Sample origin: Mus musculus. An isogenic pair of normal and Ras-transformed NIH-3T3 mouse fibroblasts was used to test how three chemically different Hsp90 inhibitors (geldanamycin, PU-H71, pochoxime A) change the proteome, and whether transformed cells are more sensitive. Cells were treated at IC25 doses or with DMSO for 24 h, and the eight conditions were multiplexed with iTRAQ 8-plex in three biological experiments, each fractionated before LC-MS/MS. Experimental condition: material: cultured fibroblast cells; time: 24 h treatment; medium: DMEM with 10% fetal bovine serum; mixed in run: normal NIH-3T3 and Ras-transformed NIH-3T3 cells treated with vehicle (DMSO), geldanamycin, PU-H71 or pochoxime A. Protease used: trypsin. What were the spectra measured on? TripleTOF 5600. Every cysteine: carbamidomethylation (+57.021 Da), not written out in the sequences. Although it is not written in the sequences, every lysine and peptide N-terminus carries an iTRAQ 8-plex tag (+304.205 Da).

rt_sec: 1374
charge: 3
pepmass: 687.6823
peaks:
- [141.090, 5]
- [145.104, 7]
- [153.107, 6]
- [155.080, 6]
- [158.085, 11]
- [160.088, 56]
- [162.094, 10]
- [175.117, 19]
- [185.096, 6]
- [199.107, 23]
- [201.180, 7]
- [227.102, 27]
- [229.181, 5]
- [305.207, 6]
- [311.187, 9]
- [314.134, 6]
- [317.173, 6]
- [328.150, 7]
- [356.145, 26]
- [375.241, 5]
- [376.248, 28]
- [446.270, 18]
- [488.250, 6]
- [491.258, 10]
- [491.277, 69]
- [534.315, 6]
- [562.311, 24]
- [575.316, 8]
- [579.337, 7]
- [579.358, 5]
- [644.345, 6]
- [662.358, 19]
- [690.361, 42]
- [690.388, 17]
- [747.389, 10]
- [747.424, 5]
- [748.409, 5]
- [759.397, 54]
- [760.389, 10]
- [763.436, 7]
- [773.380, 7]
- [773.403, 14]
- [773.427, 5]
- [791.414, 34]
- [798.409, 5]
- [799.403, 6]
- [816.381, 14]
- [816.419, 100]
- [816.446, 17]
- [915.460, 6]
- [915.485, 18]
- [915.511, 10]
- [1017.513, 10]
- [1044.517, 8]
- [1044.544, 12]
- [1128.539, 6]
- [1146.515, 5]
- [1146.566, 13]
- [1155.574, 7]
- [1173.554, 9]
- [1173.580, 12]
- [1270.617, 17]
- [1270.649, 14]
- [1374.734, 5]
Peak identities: y1 (175.117), y3 (375.241), y4 (446.270), y5 (575.316), y6 (662.358), y7 (759.397), y8 (816.419), y9 (915.485), y10 (1044.544), y11 (1173.580), y12 (1270.617), b1 (376.248), b2 (491.277), b3 (562.311), b4 (690.361), b5 (791.414), b7 (1017.513), b8 (1146.566), y6-H2O (644.345), y8-H2O (798.409), y8-NH3 (799.403), y11-H2O (1155.574), b5-H2O (773.403), b8-H2O (1128.539), a3 (534.315), GP internal (155.080), TP internal (199.107), PE internal (227.102), PSE internal (314.134), TPE internal (328.150), PEE internal (356.145)
Candidate: ADAQTPEEVGPSEASLR (prob. 99%)
Modifications: only the fixed ones
Calculated monoisotopic mass: 2060.0329 Da
Precursor error: -3.8 ppm
Bonds covered: 15 of 16
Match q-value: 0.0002
Protein match: Vacuolar ATPase assembly protein VMA22 (Vma22, Q8VE99)
Precursor neutral mass: 2060.025 Da